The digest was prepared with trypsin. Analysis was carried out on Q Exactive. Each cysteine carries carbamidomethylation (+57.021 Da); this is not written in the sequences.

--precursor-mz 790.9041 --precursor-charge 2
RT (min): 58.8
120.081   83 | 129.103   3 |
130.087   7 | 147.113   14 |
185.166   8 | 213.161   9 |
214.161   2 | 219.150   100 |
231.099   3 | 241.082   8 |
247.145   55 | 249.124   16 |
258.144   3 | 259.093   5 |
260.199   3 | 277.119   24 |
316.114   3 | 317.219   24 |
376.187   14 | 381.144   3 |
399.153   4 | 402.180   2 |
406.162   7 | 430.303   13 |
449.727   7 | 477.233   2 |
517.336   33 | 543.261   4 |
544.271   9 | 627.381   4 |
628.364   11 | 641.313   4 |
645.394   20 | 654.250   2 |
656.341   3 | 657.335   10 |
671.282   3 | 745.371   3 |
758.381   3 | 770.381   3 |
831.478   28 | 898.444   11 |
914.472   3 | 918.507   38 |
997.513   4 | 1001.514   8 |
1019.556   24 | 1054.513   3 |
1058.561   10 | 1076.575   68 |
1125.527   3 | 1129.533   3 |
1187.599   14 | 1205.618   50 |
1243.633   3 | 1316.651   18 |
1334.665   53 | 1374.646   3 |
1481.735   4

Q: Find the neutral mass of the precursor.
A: By the relation M = (m/z − 1.00728) × 2, M is 1579.794 Da.

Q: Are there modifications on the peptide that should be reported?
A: The answer is no.

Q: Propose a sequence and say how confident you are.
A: VFEEGTSWQSLGLK
Estimated probability: 0.99
Could also be: none in contention

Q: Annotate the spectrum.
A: {"219.15": "a2", "120.08": "imm F", "1076.58": "y10", "247.15": "b2", "1334.67": "y12", "1205.62": "y11", "918.51": "y8", "517.34": "y5", "831.48": "y7", "317.22": "y3", "277.12": "internal FE", "1019.56": "y9", "645.39": "y6", "1316.65": "y12-H2O", "249.12": "internal FE-CO", "147.11": "y1", "1187.60": "y11-H2O", "376.19": "b3", "430.30": "y4", "628.36": "y6-NH3", "1058.56": "y10-H2O", "241.08": "internal EE-H2O", "130.09": "y1-NH3", "406.16": "internal FEE", "259.09": "internal EE", "1481.74": "y13", "627.38": "y6-H2O", "129.10": "y1-H2O", "258.14": "internal SLG", "260.20": "y2", "316.11": "internal EEG", "231.10": "internal EE-CO", "402.18": "internal SWQ"}

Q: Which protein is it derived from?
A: Aconitate hydratase (acnA, Q57FS8), residues 819 to 832.

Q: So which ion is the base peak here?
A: The peak at m/z 219.150 is assigned to a2, which represents the first 2 residues (VF), charge 1+, minus CO.

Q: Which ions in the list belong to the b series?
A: b2 and b3.